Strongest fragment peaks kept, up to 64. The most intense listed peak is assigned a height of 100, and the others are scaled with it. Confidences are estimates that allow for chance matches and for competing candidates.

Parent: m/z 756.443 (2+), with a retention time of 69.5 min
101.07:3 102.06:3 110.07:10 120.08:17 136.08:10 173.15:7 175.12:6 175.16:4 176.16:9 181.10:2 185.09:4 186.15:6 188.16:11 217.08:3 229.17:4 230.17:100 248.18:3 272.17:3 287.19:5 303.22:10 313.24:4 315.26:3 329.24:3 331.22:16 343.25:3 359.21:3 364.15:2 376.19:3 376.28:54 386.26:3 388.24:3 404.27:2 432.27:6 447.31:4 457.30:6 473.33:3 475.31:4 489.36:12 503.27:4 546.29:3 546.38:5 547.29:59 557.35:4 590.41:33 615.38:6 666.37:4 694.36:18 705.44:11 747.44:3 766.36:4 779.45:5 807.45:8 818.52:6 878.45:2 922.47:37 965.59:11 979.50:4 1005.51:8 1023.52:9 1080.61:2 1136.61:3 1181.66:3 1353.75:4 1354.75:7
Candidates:
* (+229.16)-TTDFLDTIK(+229.16) (99%)
Formula: C63[13C]8H116N12[15N]2O21; Intensity explained: 72%; Backbone bonds with an ion: 8 of 8; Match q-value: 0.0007; Organism: Mus musculus; Neutral mass: 1510.871 Da
Assignments: 120.08 = immonium F, 217.08 = int(TD), 230.17 = cleaved tag, 303.22 = a1+, 331.22 = b1+, 364.15 = int(TDF), 376.19 = int(DFL), 376.28 = y1+, 404.27 = a2+, 432.27 = b2+, 489.36 = y2+, 547.29 = b3+, 590.41 = y3+, 666.37 = a4+, 694.36 = b4+, 705.44 = y4+, 747.44 = precursor-H2O++, 779.45 = a5+, 807.45 = b5+, 818.52 = y5+, 922.47 = b6+, 965.59 = y6+, 1005.51 = b7-H2O+, 1023.52 = b7+, 1080.61 = y7+, 1136.61 = b8+, 1181.66 = y8+

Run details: Origin (species): Mus musculus. The digest was prepared with trypsin. Data acquired on Q Exactive HF.